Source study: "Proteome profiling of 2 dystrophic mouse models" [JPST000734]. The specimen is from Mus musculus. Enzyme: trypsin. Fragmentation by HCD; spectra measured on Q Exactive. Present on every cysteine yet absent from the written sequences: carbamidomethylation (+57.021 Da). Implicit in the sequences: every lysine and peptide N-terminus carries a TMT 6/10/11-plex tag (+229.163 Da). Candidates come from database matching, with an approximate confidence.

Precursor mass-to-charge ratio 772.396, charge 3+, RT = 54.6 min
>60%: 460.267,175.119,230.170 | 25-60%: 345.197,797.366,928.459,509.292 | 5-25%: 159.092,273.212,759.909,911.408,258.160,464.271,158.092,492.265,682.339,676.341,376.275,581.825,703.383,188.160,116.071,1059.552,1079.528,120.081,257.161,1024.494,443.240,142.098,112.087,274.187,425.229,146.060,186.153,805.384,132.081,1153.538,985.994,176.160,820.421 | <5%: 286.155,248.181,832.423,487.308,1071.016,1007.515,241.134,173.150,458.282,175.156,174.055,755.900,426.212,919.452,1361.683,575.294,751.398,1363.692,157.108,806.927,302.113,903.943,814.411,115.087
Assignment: DFW[+3.9949]DNLEKETDWVR, probability 90%
PTMs: oxidation to kynurenine on W3
Formula: C99[13C]8H157N23[15N]2O32
Source protein: Apolipoprotein A-I (Apoa1, Q00623)
Residues: 93-106
Measured neutral mass: 2314.166 Da
Peak assignments: 460.267 y3; 175.119 y1; 230.170 cleaved tag; 345.197 b1; 797.366 b4; 928.459 b11 2+; 159.092 immonium W; 759.909 y10 2+; 911.408 b5; 258.160 internal WV-CO; 464.271 a2; 158.092 y1-NH3; 492.265 b2; 682.339 b3; 676.341 y5; 581.825 y7 2+; 703.383 internal KETD; 120.081 immonium F; 257.161 y2-NH3; 1024.494 b6; 443.240 y3-NH3; 112.087 immonium R-NH3; 274.187 y2; 805.384 y6; 1153.538 b7; 985.994 y13 2+; 820.421 b9 2+; 286.155 internal WV; 487.308 internal EK; 755.900 b8 2+; 919.452 b11-H2O 2+; 575.294 y4; 751.398 y10-NH3 2+; 157.108 y1-H2O; 302.113 internal DW; 903.943 y12-NH3 2+